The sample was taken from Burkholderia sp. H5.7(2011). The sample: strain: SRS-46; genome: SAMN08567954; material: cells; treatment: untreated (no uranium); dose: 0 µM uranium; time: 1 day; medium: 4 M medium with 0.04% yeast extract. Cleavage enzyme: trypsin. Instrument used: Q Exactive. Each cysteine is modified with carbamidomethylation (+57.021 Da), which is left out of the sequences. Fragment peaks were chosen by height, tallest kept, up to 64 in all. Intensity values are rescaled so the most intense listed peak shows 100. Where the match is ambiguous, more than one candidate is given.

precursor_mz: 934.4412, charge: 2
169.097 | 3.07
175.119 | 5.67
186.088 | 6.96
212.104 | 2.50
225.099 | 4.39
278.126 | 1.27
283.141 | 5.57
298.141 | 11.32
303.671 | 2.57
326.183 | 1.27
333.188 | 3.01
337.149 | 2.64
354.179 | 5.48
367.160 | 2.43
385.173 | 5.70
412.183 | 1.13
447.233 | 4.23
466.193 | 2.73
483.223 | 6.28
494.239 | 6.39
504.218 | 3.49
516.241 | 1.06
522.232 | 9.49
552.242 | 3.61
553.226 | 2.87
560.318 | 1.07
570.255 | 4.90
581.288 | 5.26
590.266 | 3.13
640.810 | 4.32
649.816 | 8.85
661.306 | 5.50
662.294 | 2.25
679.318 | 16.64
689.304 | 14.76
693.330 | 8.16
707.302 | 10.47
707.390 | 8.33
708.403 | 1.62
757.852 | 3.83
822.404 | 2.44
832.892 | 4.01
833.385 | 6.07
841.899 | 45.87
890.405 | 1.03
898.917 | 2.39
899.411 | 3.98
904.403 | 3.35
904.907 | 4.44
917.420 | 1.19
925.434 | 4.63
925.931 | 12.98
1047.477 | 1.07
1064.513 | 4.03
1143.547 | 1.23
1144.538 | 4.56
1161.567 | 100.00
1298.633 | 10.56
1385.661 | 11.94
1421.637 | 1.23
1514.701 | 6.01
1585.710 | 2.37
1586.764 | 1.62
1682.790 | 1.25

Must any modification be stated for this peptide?
No, nothing to report.

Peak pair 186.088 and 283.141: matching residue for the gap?
Taking the difference yields 97.053, in agreement with proline (P), residue mass 97.053.

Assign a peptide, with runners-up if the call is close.
ANPAESHPQNDFINSAR
Conf.: 99%
Competing matches: none

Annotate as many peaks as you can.
mz,ion
175.119,y1 +R
333.188,y3 +SA
447.233,y4 +N
560.318,y5 +I
707.390,y6 +F
822.404,y7 +D
1064.513,y9 +QN
1161.567,y10 +P
581.288,y10^2
1298.633,y11 +H
649.816,y11^2
1385.661,y12 +S
693.330,y12^2
1514.701,y13 +E
757.852,y13^2
1585.710,y14 +A
1682.790,y15 +P
841.899,y15^2
898.917,y16^2 +N
186.088,b2 +AN
283.141,b3 +P
354.179,b4 +A
483.223,b5 +E
570.255,b6 +S
707.302,b7 +H
1421.637,b13
1047.477,y9-NH3
1143.547,y10-H2O
1144.538,y10-NH3
640.810,y11-H2O^2
832.892,y15-H2O^2
833.385,y15-NH3^2
890.405,y16-NH3^2
337.149,b4-NH3
466.193,b5-NH3
552.242,b6-H2O
553.226,b6-NH3
689.304,b7-H2O
326.183,a4
679.318,a7
925.434,precursor-H2O^2
925.931,precursor-NH3^2
169.097,PA internal
212.104,NP internal
225.099,SH internal
298.141,PAE internal
385.173,PAES internal
412.183,NPAE internal
522.232,PAESH internal
899.411,y16^2 isotope

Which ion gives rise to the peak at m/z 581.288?
That peak, m/z 581.288, is y10^2: the last 10 residues (PQNDFINSAR), charge 2+.

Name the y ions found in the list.
y1, y3, y4, y5, y6, y7, y9, y10, y11, y12, y13, y14, y15 and y16.

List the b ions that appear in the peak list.
b2, b3, b4, b5, b6, b7 and b13.